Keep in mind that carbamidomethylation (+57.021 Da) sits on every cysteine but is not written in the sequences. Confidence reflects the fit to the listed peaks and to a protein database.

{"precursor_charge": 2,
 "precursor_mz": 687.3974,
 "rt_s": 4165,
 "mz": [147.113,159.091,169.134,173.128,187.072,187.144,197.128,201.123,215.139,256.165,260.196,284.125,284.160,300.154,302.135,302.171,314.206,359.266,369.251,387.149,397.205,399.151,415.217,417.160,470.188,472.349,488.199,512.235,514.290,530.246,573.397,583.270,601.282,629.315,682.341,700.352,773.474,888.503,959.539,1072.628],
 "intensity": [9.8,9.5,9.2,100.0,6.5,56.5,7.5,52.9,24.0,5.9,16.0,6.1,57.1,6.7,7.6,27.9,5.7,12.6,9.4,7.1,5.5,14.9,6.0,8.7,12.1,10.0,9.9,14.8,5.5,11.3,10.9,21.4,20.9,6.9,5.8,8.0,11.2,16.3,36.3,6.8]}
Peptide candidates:
#1 SLTIADAETLVLK - 99%
Elemental formula: C61H108N14O21
Calculated monoisotopic mass: 1372.7813 Da
Error: -0.8 ppm
Intensity explained: 75%
Bond coverage: 10 of 12
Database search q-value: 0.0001
Precursor neutral mass: 1372.780 Da
Residues whose order the peaks leave open: S1-L2, A7-E8
Ions assigned: y1 at 147.11, a2 at 173.13, internal AD at 187.07, internal LT-CO at 187.14, internal LT-H2O at 197.13, b2 at 201.12, internal LT at 215.14, y2 at 260.20, internal AET-H2O at 284.13, b3-H2O at 284.16, internal IAD at 300.15, internal AET at 302.14, b3 at 302.17, internal TLV at 314.21, y3 at 359.27, internal ADAE at 387.15, internal AETL at 415.22, internal DAET at 417.16, y4 at 472.35, y5 at 573.40, y7 at 773.47, y8 at 888.50, y9 at 959.54, y10 at 1072.63

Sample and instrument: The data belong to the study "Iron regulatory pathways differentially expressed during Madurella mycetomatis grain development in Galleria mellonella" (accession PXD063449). Sample species: Madurella mycetomatis. Conditions of this sample: strain: MM55; material: mycelia; treatment: iron limitation; time: 7 days; medium: iron-deplete yeast nitrogen base with glucose and glutamine, pH 6.5; extract: SDS lysate, FASP tryptic digest. Enzyme: trypsin. Mass spectrometer: Q Exactive. Fragmentation method: HCD.